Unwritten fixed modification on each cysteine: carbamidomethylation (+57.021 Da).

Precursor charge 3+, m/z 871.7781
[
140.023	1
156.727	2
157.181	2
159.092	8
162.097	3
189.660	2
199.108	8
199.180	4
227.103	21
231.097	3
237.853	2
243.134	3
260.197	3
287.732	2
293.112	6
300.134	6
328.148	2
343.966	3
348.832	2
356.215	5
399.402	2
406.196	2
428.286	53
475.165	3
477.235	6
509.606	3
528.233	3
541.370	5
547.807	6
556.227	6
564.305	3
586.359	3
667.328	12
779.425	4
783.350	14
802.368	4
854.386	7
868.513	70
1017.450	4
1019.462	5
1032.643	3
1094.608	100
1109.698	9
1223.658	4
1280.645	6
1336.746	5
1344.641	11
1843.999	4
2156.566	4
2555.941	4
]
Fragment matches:
| m/z | ion |
|---|---|
| 1094.608 | y10 |
| 868.513 | y8 |
| 428.286 | y4 |
| 227.103 | internal EP |
| 783.350 | b7-H2O |
| 667.328 | internal PEPTEI |
| 199.108 | internal PT |
| 854.386 | b8-H2O |
| 556.227 | b5-H2O |
| 477.235 | internal LAYE |
| 547.807 | y10++ |
| 293.112 | internal YE |
| 541.370 | y5 |
| 1336.746 | y12 |
| 356.215 | internal EIL |
| 1223.658 | y11 |
| 1017.450 | b9-H2O |
| 243.134 | internal EI |
| 475.165 | b4 |
| 231.097 | b2 |
| 260.197 | y2 |
| 406.196 | internal YEI |
| 328.148 | internal EPT |
Proposed peptides:
1) ETEDVNLAYEILEPEPTEIPALK (confidence 0.90)
Precursor mass error: +0.6 ppm
Matched intensity: 77%
Cleavages seen: 9 of 22
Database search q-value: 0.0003
Measured neutral mass: 2612.312 Da

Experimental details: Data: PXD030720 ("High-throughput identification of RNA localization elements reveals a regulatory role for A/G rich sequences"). Sample from Mus musculus. Conditions of this sample: material: RNA pull-down eluate from differentiated neuronal cell lysate; extract: desthiobiotinylated RNA affinity purification. Proteins were proteolysed with trypsin. What were the spectra measured on? Q Exactive HF. Multiply charged fragments may be listed at their singly charged m/z, since the data were charge-deconvoluted.